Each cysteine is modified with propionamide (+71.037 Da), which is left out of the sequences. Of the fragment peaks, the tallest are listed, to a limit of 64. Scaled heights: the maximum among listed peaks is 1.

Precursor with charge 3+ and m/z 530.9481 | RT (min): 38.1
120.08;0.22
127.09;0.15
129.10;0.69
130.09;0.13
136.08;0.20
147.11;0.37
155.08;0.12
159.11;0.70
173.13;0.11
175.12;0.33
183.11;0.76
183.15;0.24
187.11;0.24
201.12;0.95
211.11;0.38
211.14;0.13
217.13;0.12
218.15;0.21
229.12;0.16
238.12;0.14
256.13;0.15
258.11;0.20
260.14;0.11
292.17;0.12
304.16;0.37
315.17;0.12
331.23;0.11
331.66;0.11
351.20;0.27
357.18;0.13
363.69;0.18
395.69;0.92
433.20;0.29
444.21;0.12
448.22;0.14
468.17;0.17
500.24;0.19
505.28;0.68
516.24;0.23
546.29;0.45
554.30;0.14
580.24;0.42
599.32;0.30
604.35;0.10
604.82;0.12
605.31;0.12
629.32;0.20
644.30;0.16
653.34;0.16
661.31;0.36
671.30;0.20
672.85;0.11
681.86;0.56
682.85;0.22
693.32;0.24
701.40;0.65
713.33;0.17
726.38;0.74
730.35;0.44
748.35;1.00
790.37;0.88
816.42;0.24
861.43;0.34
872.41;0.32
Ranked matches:
- EVGPTYKDPVCLAK | 90%
PTMs: only the fixed ones
Intensity explained: 36%
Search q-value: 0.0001
Protein: ferroxidase (CP, A0A3Q1NJB1)
Protein positions: 519-532
Species: Bos taurus
Measured neutral mass: 1589.822 Da
Matched peaks: 147.11 = y1, 218.15 = y2, 331.23 = y3, 505.28 = y4, 604.35 = y5, 701.40 = y6, 351.20 = y6^2+, 816.42 = y7, 554.30 = y9^2+, 604.82 = y10^2+, 653.34 = y11^2+, 681.86 = y12^2+, 229.12 = b2, 129.10 = y1-H2O, 130.09 = y1-NH3, 672.85 = y12-H2O^2+, 211.11 = b2-H2O, 872.41 = b8-H2O, 201.12 = a2, 238.12 = internal GPT-H2O, 256.13 = internal GPT, 136.08 = Y immonium, 605.31 = y10^2+ 13C

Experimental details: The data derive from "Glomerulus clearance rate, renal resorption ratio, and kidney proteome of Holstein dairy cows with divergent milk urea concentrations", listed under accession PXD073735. Taxonomy: Bos taurus. Experimental condition: strain: German Holstein; material: kidney cortex and medulla; medium: total mixed ration, 15% crude protein. Enzyme: trypsin. Acquisition instrument: Q Exactive HF.